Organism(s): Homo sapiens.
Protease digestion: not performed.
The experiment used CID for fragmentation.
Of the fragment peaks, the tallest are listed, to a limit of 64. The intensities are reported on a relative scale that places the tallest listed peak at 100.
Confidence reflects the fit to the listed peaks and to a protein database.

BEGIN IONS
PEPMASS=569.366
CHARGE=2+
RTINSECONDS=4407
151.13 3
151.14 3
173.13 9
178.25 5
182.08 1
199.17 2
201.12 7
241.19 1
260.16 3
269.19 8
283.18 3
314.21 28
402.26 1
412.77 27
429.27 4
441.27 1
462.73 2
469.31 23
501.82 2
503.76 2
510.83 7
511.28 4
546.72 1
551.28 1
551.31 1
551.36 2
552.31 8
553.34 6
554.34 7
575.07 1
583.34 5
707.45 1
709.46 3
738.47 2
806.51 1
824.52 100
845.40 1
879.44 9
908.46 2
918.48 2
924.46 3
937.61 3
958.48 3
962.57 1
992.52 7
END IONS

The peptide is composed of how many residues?
Residue count: 11.

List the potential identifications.
SLLPGKLPTLV
Reliability: 99%
Not ruled out: none close

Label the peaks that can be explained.
m/z 173.13: a2
m/z 201.12: b2
m/z 283.18: PGK internal
m/z 314.21: b3
m/z 412.77: y8++
m/z 429.27: y4
m/z 469.31: y9++
m/z 501.82: b10-H2O++
m/z 510.83: b10++
m/z 709.46: b7
m/z 806.51: b8
m/z 824.52: y8
m/z 937.61: y9

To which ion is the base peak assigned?
The m/z 824.52 peak is y8, meaning the last 8 residues (PGKLPTLV), charge 1+.

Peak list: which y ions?
y4, y8 and y9.